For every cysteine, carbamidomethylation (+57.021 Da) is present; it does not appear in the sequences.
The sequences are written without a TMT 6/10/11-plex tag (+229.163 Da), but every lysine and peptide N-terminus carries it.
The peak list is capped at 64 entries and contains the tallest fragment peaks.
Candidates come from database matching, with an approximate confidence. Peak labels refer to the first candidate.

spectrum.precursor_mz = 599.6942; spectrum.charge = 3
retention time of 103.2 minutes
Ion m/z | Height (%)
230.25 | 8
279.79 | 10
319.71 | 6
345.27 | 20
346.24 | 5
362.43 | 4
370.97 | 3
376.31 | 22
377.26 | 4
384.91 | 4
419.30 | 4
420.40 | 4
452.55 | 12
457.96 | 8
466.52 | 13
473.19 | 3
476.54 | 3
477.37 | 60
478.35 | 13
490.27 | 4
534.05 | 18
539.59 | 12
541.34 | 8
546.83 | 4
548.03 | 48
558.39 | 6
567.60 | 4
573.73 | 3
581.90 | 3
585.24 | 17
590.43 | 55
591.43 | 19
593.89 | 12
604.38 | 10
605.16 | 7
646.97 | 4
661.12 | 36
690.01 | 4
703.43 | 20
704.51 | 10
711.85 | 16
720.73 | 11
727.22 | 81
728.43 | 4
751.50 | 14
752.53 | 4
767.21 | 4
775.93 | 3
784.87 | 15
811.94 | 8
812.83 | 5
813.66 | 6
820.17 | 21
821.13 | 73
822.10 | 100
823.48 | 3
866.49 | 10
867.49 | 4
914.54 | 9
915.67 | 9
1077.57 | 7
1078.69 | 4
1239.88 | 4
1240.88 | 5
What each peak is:
376.31  y1+ +K
477.37  y2+ +T
590.43  y3+ +I
703.43  y4+ +L
866.49  y5+ +Y
1239.88  y8+ +PIY
727.22  y10++ +GR
345.27  b1+ +D
558.39  b3+ +GR
279.79  b3++
384.91  b5++ +PI
466.52  b6++ +Y
548.03  b7++ +Y
604.38  b8++ +L
661.12  b9++ +I
711.85  b10++ +T
541.34  b3-NH3+
751.50  b5-NH3+
914.54  b6-NH3+
1077.57  b7-NH3+
593.89  p-H2O+++
377.26  y1+ M+1
478.35  y2+ M+1
591.43  y3+ M+1
704.51  y4+ M+1
752.53  b5-NH3+ M+1
867.49  y5+ M+1
1078.69  b7-NH3+ M+1
Peptide: DGRPIYYLITK
Conf.: secure
Elemental formula: C79[13C]8H139N17[15N]2O21 | Monoisotopic mass: 1796.0602 Da | Precursor error: +0.3 ppm | Backbone bonds with an ion: 8 of 10 | Taxon: Paratrimastix pyriformis | Measured neutral mass: 1796.061 Da

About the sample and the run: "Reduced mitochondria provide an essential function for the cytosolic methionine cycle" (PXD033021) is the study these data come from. organism=Paratrimastix pyriformis. Conditions of this sample: material: cells; tmt channels: differential centrifugation subcellular fractions (LOPIT). Protein digestion was performed with trypsin. MS/MS on Orbitrap Fusion, fragmentation by CID. Low-resolution MS/MS; allow 0.5 m/z on fragment masses.